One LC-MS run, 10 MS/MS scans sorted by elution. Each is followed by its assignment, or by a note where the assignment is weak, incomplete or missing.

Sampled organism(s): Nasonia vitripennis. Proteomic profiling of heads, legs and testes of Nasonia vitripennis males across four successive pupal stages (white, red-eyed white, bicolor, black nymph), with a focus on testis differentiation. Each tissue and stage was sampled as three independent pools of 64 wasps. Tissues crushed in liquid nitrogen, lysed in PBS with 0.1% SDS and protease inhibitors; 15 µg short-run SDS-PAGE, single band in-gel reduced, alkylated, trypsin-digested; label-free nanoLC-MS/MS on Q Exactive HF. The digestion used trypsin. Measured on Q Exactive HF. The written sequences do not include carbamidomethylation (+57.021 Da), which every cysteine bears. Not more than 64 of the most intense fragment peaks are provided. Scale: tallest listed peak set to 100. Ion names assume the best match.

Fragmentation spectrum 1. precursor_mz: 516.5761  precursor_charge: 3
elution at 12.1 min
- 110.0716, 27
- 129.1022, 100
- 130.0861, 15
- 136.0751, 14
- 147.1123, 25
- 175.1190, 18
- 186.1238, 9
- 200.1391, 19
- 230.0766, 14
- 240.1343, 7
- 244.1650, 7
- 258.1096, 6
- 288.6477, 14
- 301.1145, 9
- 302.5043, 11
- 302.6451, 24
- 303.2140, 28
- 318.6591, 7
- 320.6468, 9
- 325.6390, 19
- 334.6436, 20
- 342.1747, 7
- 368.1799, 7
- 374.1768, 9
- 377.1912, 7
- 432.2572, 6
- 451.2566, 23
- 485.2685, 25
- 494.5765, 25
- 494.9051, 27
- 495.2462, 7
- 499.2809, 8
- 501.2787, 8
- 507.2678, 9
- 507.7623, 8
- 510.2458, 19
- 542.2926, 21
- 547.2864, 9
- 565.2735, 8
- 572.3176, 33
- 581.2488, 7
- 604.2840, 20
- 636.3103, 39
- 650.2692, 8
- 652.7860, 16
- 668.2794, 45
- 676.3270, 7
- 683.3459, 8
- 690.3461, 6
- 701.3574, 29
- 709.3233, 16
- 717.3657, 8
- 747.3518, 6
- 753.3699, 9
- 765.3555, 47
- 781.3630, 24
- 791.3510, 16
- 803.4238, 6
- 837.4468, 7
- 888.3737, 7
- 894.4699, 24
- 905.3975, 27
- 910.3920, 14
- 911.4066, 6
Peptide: no confident match

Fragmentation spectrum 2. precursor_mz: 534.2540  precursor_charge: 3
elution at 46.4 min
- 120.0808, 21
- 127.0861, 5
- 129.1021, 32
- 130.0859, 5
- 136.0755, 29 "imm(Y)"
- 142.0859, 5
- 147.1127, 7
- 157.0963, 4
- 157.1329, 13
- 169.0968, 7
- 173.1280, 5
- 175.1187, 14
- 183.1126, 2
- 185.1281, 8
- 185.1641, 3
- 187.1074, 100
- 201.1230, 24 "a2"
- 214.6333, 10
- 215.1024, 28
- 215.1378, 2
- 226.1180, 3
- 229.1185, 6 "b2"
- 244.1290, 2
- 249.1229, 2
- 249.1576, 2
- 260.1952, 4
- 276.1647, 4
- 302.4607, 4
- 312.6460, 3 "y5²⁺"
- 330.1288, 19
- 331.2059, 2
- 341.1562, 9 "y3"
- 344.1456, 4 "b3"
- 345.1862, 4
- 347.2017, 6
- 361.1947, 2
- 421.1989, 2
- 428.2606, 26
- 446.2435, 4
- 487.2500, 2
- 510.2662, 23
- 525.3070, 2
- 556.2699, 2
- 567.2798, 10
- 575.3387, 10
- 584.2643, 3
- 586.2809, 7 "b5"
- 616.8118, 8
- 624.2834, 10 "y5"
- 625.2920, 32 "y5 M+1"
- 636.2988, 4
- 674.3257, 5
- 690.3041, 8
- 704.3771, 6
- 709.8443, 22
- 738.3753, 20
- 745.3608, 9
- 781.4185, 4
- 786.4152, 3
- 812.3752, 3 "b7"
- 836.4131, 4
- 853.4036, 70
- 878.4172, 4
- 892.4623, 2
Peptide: DLDKNPEYPWHGQ selected as M+2
Est. probability: 45%
Also possible: something unlisted (prob. 55%)

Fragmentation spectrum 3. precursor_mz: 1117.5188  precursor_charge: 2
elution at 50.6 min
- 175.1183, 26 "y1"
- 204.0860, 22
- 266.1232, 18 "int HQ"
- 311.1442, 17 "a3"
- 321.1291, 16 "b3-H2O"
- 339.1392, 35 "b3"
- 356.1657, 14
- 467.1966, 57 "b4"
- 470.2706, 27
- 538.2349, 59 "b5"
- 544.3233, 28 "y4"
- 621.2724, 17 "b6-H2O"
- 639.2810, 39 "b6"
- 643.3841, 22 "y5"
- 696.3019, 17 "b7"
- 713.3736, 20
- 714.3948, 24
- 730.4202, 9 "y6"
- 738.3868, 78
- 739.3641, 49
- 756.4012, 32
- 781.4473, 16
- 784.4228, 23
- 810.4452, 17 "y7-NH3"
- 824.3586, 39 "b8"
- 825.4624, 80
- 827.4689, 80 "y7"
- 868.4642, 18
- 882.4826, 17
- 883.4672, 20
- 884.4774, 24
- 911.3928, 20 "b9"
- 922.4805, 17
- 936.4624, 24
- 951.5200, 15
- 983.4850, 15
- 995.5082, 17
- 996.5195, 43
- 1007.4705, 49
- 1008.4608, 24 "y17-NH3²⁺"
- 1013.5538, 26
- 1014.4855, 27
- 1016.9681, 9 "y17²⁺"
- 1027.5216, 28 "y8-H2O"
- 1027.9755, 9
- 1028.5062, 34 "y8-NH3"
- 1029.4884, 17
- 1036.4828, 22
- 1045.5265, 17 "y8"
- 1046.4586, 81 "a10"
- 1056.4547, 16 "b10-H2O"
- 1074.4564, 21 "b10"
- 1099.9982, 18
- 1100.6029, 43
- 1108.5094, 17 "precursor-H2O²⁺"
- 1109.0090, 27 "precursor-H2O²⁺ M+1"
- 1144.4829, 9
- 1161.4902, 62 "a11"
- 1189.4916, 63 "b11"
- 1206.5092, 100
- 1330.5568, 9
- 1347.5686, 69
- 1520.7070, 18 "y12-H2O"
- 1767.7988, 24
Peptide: NSHQATGQSYDW[+31.9898]PSVQQIR
Est. probability: 90%
Also possible: none found
Bonds covered: 15 of 18; Residues the ladder does not order: N1-S2, Q16-I18

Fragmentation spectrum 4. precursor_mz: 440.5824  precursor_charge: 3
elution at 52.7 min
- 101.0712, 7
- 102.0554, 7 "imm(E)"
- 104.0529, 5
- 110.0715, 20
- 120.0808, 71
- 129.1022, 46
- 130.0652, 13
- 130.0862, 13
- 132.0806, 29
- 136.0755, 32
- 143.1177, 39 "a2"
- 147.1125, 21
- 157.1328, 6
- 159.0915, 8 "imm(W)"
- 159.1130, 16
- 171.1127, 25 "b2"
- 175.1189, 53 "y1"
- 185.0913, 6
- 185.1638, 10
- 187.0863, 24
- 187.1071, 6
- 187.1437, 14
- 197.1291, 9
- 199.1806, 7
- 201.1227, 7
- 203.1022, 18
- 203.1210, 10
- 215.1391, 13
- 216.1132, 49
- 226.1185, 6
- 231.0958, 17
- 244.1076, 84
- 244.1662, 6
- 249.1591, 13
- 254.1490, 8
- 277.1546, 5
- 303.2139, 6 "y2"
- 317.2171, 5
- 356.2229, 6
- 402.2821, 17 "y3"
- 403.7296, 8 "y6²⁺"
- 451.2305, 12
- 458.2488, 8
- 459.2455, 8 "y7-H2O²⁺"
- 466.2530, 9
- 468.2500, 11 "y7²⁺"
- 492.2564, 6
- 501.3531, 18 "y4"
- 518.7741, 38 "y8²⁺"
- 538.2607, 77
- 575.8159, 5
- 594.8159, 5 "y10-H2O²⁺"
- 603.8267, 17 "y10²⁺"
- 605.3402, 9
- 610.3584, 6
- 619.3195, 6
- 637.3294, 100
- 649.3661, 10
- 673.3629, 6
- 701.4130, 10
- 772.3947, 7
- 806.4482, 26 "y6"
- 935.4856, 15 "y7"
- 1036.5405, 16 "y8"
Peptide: LGITESW[+31.9898]VVKR
Est. probability: 90%
Also possible: none found
Bonds covered: 9 of 10; Residues the ladder does not order: S6-W7

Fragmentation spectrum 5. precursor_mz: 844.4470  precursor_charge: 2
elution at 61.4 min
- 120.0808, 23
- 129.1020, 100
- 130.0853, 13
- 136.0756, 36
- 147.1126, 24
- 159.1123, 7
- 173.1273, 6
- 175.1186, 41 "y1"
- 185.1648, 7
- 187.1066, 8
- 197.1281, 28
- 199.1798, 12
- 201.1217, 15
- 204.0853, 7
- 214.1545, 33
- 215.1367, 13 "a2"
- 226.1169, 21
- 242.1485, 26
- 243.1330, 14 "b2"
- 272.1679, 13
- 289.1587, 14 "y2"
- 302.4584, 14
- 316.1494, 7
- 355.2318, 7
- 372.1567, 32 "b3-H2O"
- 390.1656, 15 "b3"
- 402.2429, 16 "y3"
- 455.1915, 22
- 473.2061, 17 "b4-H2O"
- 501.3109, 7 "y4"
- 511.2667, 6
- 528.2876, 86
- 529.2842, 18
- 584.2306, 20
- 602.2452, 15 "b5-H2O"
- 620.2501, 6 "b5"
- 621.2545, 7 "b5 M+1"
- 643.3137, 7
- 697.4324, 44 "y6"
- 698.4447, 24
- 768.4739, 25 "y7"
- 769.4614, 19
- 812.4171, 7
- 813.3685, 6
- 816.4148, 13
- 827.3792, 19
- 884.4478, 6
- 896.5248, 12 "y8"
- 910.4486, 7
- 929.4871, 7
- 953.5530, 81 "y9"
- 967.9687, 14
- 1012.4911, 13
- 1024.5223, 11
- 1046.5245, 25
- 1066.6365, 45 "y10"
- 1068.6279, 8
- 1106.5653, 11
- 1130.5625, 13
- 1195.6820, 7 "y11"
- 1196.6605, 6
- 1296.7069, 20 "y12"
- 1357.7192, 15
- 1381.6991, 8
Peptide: EIM[+15.9949]TEIGQAPVVLNR selected as M+2
Est. probability: 99%
Also possible: none found
Bonds covered: 12 of 14; Residues the ladder does not order: E1-I2, P10-V11

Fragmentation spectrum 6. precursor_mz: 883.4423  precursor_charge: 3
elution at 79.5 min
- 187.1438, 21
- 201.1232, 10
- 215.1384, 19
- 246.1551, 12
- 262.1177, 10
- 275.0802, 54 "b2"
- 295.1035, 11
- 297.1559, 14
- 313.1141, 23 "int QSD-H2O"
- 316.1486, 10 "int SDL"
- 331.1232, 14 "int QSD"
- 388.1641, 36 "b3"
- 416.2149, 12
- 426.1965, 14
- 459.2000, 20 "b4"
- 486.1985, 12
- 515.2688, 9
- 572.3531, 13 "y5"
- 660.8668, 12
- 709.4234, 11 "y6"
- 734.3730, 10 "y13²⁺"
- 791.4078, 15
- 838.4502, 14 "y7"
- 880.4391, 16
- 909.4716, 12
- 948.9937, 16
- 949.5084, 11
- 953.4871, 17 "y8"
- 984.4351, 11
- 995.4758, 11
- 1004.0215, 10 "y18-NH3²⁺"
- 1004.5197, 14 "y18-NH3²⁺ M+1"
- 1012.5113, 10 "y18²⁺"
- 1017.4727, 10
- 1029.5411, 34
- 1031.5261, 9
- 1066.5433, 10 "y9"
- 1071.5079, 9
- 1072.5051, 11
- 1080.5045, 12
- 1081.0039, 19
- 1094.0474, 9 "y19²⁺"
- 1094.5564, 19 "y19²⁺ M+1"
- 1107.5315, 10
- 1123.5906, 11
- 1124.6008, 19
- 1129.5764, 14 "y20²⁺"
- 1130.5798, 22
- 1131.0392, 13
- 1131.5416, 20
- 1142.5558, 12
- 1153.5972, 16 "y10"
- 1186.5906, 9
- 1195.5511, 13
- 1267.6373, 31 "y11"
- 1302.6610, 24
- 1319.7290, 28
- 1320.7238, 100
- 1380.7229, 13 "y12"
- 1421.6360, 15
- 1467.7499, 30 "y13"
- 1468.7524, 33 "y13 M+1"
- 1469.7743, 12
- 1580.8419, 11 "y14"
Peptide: NCLAYQSDLLSINSLDEHGNILR selected as M+3
Est. probability: 99%
Also possible: none found
Bonds covered: 14 of 22; Residues the ladder does not order: N1-C2, Q6-L9, G19-R23

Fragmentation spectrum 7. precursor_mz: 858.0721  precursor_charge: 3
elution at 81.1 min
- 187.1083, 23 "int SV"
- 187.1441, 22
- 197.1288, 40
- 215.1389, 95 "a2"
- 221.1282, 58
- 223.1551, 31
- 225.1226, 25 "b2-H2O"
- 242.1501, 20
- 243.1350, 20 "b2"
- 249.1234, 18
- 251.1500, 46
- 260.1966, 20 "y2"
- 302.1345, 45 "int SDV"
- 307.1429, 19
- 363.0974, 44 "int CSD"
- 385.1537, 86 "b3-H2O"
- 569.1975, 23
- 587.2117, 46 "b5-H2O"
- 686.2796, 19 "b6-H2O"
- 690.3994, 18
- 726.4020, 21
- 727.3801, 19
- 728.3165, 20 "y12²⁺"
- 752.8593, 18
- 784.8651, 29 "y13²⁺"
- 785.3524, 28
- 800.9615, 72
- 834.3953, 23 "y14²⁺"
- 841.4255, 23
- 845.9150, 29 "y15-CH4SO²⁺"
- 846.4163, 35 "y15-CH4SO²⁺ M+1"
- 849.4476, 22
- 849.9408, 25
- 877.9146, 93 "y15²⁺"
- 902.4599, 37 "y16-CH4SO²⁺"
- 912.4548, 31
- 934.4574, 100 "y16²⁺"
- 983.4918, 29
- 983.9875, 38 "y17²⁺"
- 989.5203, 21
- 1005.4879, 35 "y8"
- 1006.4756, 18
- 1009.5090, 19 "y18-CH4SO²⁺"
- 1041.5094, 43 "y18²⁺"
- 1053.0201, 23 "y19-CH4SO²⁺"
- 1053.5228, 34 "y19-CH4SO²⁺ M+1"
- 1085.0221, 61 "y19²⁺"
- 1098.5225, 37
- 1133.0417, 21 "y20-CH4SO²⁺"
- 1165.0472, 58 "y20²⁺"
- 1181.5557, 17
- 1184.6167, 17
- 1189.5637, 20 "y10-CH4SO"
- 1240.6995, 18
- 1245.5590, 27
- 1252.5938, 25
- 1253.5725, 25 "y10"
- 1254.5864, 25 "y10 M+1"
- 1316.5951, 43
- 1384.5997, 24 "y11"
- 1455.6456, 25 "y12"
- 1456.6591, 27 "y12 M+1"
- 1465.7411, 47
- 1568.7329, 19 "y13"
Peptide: ELCSDVISVLAMTM[+15.9949]GENRECLK selected as M+1
Est. probability: 90%
Also possible: ELCSDVISVLAM[+15.9949]TMGENRECLK selected as M+1 (prob. 5%)
These differ only in where the modification sits.
Bonds covered: 13 of 21; Residues the ladder does not order: E1-L2, T13-M14, G15-C20, L21-K22

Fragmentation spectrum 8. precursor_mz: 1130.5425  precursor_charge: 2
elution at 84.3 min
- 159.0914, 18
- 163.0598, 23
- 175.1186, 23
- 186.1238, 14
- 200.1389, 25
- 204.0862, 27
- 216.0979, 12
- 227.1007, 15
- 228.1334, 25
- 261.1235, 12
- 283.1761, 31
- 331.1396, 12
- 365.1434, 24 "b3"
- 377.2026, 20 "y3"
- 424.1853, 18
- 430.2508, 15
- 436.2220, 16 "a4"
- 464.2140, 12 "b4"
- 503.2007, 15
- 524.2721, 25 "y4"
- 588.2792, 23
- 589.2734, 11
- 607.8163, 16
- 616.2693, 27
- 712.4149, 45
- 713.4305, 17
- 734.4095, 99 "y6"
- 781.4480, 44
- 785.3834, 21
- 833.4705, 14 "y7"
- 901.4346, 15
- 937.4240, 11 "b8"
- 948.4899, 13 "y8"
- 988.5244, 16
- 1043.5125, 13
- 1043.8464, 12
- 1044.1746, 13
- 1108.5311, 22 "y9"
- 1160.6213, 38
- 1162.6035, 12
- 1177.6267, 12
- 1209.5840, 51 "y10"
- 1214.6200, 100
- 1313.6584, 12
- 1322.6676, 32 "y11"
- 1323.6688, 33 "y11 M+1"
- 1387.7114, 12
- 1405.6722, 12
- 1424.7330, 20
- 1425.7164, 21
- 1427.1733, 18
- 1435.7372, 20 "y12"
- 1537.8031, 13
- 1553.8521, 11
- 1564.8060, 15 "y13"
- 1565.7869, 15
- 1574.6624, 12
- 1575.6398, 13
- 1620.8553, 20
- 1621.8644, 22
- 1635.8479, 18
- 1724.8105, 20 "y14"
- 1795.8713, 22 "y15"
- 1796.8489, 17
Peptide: YSNVACELLTCDVPIFTEK selected as M+1
Est. probability: 99%
Also possible: none found
Bonds covered: 13 of 18; Residues the ladder does not order: Y1-N3, P14-I15, T17-K19

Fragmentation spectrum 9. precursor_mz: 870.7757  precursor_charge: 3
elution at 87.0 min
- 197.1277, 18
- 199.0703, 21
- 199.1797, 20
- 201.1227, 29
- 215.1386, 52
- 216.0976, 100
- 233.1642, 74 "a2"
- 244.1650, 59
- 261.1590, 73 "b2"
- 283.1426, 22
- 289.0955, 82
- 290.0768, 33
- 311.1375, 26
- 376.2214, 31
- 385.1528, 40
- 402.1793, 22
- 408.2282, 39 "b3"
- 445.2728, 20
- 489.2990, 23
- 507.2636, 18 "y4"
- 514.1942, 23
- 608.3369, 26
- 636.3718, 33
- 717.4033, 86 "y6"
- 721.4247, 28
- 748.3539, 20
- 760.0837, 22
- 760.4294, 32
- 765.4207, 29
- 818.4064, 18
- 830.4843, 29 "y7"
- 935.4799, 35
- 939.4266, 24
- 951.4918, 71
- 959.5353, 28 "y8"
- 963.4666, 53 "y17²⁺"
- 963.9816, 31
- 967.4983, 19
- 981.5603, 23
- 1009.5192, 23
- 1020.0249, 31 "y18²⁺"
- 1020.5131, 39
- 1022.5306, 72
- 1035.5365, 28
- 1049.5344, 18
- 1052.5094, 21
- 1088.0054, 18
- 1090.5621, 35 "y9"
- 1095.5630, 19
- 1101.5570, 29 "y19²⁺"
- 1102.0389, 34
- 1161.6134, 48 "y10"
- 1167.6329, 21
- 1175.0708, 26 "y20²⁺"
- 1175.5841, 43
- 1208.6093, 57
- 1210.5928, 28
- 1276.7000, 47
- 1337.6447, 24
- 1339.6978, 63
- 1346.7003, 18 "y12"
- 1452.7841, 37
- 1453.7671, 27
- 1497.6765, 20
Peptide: LFFYISSFEEGKAMELPIFGQR selected as M+1
Est. probability: 99%
Also possible: none found
Bonds covered: 11 of 21; Residues the ladder does not order: L1-F2, S6-E10, G11-K12, P17-I18, F19-R22

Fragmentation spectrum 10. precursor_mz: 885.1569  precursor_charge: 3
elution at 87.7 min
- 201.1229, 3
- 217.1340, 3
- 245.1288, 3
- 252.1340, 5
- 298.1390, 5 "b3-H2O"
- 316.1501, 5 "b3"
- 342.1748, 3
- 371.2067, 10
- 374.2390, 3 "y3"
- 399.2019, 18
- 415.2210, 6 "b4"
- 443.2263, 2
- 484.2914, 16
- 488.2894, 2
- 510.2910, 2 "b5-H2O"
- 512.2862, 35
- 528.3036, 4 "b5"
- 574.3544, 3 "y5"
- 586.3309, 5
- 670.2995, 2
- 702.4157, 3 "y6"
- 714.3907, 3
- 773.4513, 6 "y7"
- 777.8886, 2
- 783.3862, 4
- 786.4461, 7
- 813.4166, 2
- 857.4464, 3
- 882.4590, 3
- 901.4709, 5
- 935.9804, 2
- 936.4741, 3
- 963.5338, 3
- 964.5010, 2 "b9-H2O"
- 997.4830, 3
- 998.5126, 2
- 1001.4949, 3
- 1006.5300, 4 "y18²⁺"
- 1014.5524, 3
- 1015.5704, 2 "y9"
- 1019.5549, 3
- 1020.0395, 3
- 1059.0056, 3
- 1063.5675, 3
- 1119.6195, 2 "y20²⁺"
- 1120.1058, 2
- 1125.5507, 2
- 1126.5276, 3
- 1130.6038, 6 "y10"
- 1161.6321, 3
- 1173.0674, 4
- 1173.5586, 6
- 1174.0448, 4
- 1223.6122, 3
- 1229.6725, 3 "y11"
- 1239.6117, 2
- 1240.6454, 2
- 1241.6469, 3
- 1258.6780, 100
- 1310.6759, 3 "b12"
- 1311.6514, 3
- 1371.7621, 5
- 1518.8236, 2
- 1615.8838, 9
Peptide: DSIVLLPDEKEALVDELAQSLNLK selected as M+1
Est. probability: 99%
Also possible: none found
Bonds covered: 12 of 23; Residues the ladder does not order: D1-I3, P7-A12, E16-L17, S20-L21, N22-K24